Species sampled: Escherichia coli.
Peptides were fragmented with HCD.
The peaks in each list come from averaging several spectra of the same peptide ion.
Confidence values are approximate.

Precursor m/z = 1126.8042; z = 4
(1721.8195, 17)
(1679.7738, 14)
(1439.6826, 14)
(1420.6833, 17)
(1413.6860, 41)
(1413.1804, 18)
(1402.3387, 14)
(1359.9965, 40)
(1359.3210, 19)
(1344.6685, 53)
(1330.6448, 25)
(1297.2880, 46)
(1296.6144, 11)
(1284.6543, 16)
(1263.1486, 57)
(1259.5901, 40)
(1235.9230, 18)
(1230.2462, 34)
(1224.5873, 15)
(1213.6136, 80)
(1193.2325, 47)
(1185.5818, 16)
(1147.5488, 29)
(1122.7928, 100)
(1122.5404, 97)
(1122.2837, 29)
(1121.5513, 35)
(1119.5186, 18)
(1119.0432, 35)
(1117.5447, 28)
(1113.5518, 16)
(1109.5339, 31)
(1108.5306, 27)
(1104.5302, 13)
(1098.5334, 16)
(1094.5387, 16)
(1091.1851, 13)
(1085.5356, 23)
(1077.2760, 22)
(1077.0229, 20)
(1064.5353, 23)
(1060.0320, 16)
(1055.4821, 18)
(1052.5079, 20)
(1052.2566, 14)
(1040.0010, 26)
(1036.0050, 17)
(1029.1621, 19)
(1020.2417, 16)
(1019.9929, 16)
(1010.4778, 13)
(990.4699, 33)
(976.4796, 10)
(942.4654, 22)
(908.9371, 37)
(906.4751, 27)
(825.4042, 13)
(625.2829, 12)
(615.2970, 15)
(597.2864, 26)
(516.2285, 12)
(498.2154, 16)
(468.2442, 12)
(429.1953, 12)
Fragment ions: 625.2829 y5, 825.4042 y7, 1010.4778 y9, 1296.6144 y12, 906.4751 y16(2+), 1036.0050 y19(2+), 1085.5356 y20(2+), 1213.6136 y23(2+), 1263.1486 y24(2+), 1344.6685 y25(2+), 1413.1804 y26(2+), 942.4654 y26(3+), 1147.5488 y32(3+), 1193.2325 y33(3+), 1235.9230 y34(3+), 1259.5901 y35(3+), 1297.2880 y36(3+), 1359.3210 y38(3+), 1402.3387 y39(3+), 1094.5387 y41(4+), 429.1953 b4, 516.2285 b5, 615.2970 b6, 1064.5353 b10, 1121.5513 b11, 1420.6833 b14, 1679.7738 b16, 908.9371 b17(2+), 990.4699 b18(2+), 1040.0010 b19(2+), 468.2442 y8-H2O(2+), 1077.0229 y20-NH3(2+), 498.2154 b5-H2O, 597.2864 b6-H2O, 1104.5302 b11-NH3, 1122.2837 prec-H2O(4+), 1122.5404 prec-NH3(4+), 1122.7928 prec-NH3(4+) 13C, 1413.6860 y26(2+) 13C
Rank 1: EAVESVLAQHGLADC[+57.0215]VHYVGQAVSGDRFVITANGQTVFSESR
Certainty: confident, 99%
Modifications: carbamidomethylation on C15 | Elemental formula: C194H303N57O65S | Calculated monoisotopic mass: 4503.1877 Da | From protein: Phosphoribosylformylglycinamidine synthase (purL, P15254) | Protein positions: 937-978 | Residues the ladder does not order: A2-V3, L12-D14, C15-V16, G20-A22, S24-D26, R27-I30, T31-N33, G34-Q35, T36-V37, F38-R42